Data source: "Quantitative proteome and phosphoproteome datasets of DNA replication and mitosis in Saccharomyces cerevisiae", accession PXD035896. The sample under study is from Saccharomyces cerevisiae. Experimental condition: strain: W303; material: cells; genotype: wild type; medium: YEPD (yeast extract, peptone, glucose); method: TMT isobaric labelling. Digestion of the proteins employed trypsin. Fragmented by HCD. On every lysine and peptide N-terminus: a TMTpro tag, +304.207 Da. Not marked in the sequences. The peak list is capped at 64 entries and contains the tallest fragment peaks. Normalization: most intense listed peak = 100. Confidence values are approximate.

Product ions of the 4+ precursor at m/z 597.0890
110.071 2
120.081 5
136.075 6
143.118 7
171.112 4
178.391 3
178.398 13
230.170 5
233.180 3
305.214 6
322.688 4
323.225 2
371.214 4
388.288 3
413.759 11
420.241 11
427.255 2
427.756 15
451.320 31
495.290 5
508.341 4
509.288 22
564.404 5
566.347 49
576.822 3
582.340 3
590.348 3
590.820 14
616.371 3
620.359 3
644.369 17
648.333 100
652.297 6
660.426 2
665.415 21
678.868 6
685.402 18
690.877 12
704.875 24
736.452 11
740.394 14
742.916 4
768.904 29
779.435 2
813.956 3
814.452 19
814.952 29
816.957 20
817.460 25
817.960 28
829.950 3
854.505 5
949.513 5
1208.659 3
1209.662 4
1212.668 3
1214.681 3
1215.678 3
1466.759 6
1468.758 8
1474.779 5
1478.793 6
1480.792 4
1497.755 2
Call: TTHPLYYDIAGIAVDK, 99%
Precursor error: +1.3 ppm | Intensity explained: 63% | Bonds covered: 13 of 15 | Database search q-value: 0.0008 | Measured neutral mass: 2384.327 Da | Residues the ladder does not order: T1-H3
Fragment annotation:
110.071 2 Imm-H
120.081 5 ?
136.075 6 Imm-Y
143.118 7 internal-GI-28
171.112 4 internal-GI
178.391 3 ?
178.398 13 ?
230.170 5 ?
233.180 3 ?
305.214 6 cleaved tag
322.688 4 b3^2
323.225 2 ?
371.214 4 b4^2
388.288 3 ?
413.759 11 ?
420.241 11 ?
427.255 2 ?
427.756 15 b5^2
451.320 31 y1
495.290 5 ?
508.341 4 ?
509.288 22 b6^2
564.404 5 ?
566.347 49 y2
576.822 3 ?
582.340 3 ?
590.348 3 ?
590.820 14 b7^2
616.371 3 a3
620.359 3 ?
644.369 17 b3
648.333 100 b8^2
652.297 6 internal-PLYYD
660.426 2 ?
665.415 21 y3
678.868 6 ?
685.402 18 ?
690.877 12 ?
704.875 24 b9^2
736.452 11 y4
740.394 14 b10^2
742.916 4 ?
768.904 29 b11^2
779.435 2 ?
813.956 3 y12-18^2
814.452 19 y12-17^2
814.952 29 y12-17^2 iso1
816.957 20 ?
817.460 25 ?
817.960 28 ?
829.950 3 ?
854.505 5 b5
949.513 5 ?
1208.659 3 ?
1209.662 4 ?
1212.668 3 ?
1214.681 3 ?
1215.678 3 ?
1466.759 6 ?
1468.758 8 ?
1474.779 5 ?
1478.793 6 ?
1480.792 4 ?
1497.755 2 ?